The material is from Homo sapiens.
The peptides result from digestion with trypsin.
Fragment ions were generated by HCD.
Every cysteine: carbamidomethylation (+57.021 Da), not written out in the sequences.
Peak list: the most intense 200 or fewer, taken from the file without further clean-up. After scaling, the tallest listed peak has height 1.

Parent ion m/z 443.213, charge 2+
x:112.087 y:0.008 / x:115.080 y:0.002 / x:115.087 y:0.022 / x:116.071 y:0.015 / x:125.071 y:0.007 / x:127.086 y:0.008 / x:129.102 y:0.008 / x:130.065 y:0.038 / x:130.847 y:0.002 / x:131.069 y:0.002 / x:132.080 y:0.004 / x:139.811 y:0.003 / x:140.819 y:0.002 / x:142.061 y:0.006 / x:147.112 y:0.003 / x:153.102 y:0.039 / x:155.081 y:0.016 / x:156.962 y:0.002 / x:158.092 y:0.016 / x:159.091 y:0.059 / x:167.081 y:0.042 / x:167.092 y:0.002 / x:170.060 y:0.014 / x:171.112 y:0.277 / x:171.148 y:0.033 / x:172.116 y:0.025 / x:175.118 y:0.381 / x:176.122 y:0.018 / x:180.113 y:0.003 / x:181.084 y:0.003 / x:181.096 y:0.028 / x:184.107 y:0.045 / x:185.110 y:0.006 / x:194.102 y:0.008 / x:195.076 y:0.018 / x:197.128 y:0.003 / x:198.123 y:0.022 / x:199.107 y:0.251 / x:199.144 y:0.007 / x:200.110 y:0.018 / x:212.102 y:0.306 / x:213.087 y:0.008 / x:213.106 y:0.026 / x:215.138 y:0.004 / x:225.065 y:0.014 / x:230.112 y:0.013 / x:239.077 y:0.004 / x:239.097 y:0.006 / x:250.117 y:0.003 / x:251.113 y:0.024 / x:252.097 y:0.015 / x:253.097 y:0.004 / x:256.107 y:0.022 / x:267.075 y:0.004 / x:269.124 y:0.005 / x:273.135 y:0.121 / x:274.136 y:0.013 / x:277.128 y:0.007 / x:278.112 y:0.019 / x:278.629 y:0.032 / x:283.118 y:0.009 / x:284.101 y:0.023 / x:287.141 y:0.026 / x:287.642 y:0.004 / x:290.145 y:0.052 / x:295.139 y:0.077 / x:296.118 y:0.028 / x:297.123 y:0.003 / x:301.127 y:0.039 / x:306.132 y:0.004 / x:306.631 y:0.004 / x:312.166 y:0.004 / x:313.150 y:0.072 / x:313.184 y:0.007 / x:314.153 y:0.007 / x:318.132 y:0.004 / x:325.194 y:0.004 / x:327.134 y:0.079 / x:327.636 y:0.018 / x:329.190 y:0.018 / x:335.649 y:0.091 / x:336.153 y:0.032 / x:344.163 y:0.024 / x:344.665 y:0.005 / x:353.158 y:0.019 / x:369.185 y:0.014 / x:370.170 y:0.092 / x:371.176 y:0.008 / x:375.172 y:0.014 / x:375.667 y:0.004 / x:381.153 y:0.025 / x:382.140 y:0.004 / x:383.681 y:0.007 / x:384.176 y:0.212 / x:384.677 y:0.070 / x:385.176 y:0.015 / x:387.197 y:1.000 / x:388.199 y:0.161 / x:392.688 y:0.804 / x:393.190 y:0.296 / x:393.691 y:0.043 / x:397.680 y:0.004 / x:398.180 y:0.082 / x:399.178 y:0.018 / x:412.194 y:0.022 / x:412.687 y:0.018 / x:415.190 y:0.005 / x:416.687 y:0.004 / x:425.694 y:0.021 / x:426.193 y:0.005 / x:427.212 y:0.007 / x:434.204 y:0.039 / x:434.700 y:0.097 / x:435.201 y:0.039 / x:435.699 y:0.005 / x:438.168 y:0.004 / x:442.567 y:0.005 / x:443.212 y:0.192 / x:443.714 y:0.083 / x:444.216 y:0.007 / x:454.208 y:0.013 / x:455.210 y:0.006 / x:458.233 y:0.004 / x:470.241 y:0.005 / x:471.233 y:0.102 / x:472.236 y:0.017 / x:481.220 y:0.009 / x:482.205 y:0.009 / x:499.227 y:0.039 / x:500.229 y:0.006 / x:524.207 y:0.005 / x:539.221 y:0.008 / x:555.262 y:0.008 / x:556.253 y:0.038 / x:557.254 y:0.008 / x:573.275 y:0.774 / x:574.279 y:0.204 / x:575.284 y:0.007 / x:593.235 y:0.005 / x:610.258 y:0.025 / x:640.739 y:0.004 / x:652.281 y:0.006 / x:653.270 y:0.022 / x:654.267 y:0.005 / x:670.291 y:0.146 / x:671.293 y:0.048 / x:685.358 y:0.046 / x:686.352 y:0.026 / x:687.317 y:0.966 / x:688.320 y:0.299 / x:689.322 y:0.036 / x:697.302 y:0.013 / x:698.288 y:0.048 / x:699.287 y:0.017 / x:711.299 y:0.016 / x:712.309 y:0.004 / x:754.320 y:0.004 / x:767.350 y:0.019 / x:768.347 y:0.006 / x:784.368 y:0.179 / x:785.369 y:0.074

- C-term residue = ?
  Residue: arginine (R).

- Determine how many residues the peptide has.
  Residues: 7.

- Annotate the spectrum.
  112.087 R-NH3 immonium | 158.092 y(1)-NH3+ | 159.091 W immonium | 171.112 a(2)+ | 172.116 a(2)+ iso1 | 175.118 y(1)+ | 176.122 y(1)+ iso1 | 181.096 b(2)-H2O+ | 184.107 internal PN-CO | 185.110 internal PN-CO iso1 | 199.107 b(2)+ | 200.110 b(2)+ iso1 | 212.102 internal PN | 213.087 internal PD | 213.106 internal PN iso1 | 273.135 internal NW-CO | 274.136 internal NW-CO iso1 | 278.629 y(4)-NH3++ | 287.141 y(4)++ | 287.642 y(4)++ iso1 | 290.145 y(2)+ | 295.139 b(3)-H2O+ | 301.127 internal NW | 313.150 b(3)+ | 314.153 b(3)+ iso1 | 335.649 y(5)-NH3++ | 336.153 y(5)-NH3++ iso1 | 344.163 y(5)++ | 344.665 y(5)++ iso1 | 369.185 y(3)-H2O+ | 370.170 y(3)-NH3+ | 371.176 y(3)-NH3+ iso1 | 383.681 y(6)-H2O++ | 384.176 y(6)-NH3++ | 384.677 y(6)-NH3++ iso1 | 385.176 y(6)-NH3++ iso2 | 387.197 y(3)+ | 388.199 y(3)+ iso1 | 392.688 y(6)++ | 393.190 y(6)++ iso1 | 393.691 y(6)++ iso2 | 398.180 internal PNW | 434.204 p-H2O++ | 434.700 p-NH3++ | 435.201 p-NH3++ iso1 | 435.699 p-NH3++ iso2 | 443.212 p++ | 443.714 p++ iso1 | 444.216 p++ iso2 | 471.233 a(4)+ | 472.236 a(4)+ iso1 | 481.220 b(4)-H2O+ | 482.205 b(4)-NH3+ | 499.227 b(4)+ | 500.229 b(4)+ iso1 | 555.262 y(4)-H2O+ | 556.253 y(4)-NH3+ | 557.254 y(4)-NH3+ iso1 | 573.275 y(4)+ | 574.279 y(4)+ iso1 | 575.284 y(4)+ iso2 | 610.258 internal PNWPD | 670.291 y(5)-NH3+ | 671.293 y(5)-NH3+ iso1 | 687.317 y(5)+ | 688.320 y(5)+ iso1 | 689.322 y(5)+ iso2 | 711.299 b(6)+ | 712.309 b(6)+ iso1 | 767.350 y(6)-NH3+ | 768.347 y(6)-NH3+ iso1 | 784.368 y(6)+ | 785.369 y(6)+ iso1

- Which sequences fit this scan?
  TPNWPDR
Match confidence: 99%

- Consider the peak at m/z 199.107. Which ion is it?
  The ion b(2)+ accounts for m/z 199.107: the first 2 residues (TP), charge 1+.

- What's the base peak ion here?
  m/z 387.197 represents y(3)+, namely the last 3 residues (PDR), charge 1+.